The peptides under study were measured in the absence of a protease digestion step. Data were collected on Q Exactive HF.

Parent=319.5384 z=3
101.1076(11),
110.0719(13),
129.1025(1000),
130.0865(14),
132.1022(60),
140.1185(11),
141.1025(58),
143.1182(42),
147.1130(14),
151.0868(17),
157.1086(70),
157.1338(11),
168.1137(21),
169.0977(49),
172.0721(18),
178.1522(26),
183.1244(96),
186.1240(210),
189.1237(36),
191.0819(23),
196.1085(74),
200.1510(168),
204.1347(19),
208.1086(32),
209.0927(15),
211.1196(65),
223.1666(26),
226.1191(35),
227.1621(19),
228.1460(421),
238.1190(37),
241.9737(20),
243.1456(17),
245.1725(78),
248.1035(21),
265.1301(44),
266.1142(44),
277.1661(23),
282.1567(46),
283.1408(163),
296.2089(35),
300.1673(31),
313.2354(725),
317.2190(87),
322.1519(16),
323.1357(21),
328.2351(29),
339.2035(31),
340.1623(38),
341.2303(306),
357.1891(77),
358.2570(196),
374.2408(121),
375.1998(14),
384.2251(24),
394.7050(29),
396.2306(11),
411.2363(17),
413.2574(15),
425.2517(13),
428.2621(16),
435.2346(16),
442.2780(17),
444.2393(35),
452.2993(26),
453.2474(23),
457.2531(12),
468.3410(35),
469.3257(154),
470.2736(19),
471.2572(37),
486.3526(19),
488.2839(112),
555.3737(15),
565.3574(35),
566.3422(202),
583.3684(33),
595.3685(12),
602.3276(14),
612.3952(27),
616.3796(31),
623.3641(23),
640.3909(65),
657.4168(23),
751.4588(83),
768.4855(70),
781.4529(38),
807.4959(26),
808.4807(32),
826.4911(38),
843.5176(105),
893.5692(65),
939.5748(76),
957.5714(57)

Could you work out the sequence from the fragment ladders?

Since the precursor at m/z 319.5384 has charge 3+, its neutral mass is 955.593 Da.

Reading from the C-terminal end, the y series starts at water plus a proton (19.018):
y1 132.1022: +113.0844 = L/I
y2 189.1237: +57.0215 = G
y3 317.2190: +128.0953 = K
y4 374.2408: +57.0218 = G
y5 488.2839: +114.0431 = N
y6 616.3796: +128.0957 = K
Intact peptide (MH+) less the final y ion: 340.22 = an unassigned stretch

b series, N-terminal end first, starting from the mass of a proton (1.007):
b2 228.1460: +227.1387 = a gap that could be A + R, or L/I + N, or Q + V
b3 341.2303: +113.0843 = L/I
b4 469.3257: +128.0954 = K
b5 583.3684: +114.0427 = N
b6 640.3909: +57.0225 = G
b7 768.4855: +128.0946 = K
Step from the final b ion to the whole peptide (MH+ - H2O): 170.10 = a gap that could be A + V, or G + L/I

Combined: (227.1387 Da)LKNGKGL. These steps give only the mass of each gap. Any L could be I.

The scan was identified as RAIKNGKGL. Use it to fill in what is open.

Gap 227.1387 -> RA (227.138)
The whole peptide comes to 955.593 Da, against 955.593 measured.

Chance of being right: 0.99
Annotation: 313.2354 is a3+, 228.1460 is b2+, 341.2303 is b3+, 186.1240 is GK internal, 566.3422 is b5-NH3+, 200.1510 is a2+, 469.3257 is b4+, 374.2408 is y4+, 488.2839 is y5+, 317.2190 is y3+, 751.4588 is b7-NH3+, 357.1891 is NGKG internal, 768.4855 is b7+, 211.1196 is b2-NH3+, 640.3909 is b6+, 132.1022 is y1+, 471.2572 is y5-NH3+, 189.1237 is y2+, 565.3574 is b5-H2O+, 583.3684 is b5+, 808.4807 is b8-NH3+, 300.1673 is KNG internal, 616.3796 is y6+, 612.3952 is a6+, 807.4959 is b8-H2O+, 452.2993 is b4-NH3+, 623.3641 is b6-NH3+, 172.0721 is NG internal, 243.1456 is KN internal, 428.2621 is KNGK internal, 413.2574 is b8++, 555.3737 is a5+, 101.1076 is Imm-K